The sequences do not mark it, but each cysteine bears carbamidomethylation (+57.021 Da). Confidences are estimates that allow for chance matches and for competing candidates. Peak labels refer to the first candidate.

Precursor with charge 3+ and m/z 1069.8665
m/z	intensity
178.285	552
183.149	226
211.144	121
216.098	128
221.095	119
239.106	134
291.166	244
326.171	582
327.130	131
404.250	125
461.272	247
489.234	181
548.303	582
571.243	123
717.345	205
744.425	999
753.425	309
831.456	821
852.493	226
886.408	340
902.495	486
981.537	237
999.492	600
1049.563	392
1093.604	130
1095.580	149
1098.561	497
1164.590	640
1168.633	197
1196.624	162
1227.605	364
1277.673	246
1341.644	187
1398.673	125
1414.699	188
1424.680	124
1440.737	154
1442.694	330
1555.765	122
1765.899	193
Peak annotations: {"y8": 744.425, "y9": 831.456, "y12": 1164.590, "b9": 999.492, "internal-PID": 326.171, "y6": 548.303, "b10": 1098.561, "y10": 902.495, "y11": 1049.563, "b11": 1227.605, "b8": 886.408, "b13": 1442.694, "y5": 461.272, "y13": 1277.673, "y3": 291.166, "internal-PI-CO": 183.149, "internal-PIDYLD": 717.345, "y17": 1765.899, "a13": 1414.699, "b12": 1341.644, "internal-PIDY": 489.234, "y14": 1440.737, "internal-NT": 216.098, "y4": 404.250, "b13-H2O": 1424.680, "y15": 1555.765, "internal-PI": 211.144}
Candidate peptides:
- MDPARDTVLVENTPIDYLDFASPVSGLGSK, 0.99
Formula: C141H223N35O48S | Calculated monoisotopic mass: 3206.5805 Da | Precursor mass error: -0.9 ppm | Bond coverage: 18 of 29 | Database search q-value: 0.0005 | Precursor neutral mass: 3206.578 Da | Residues the ladder does not order: M1-V8, P14-I15, P23-V24, G28-K30

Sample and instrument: This one is from Escherichia coli. For digestion, trypsin was used. MS/MS acquired on Orbitrap Fusion Lumos.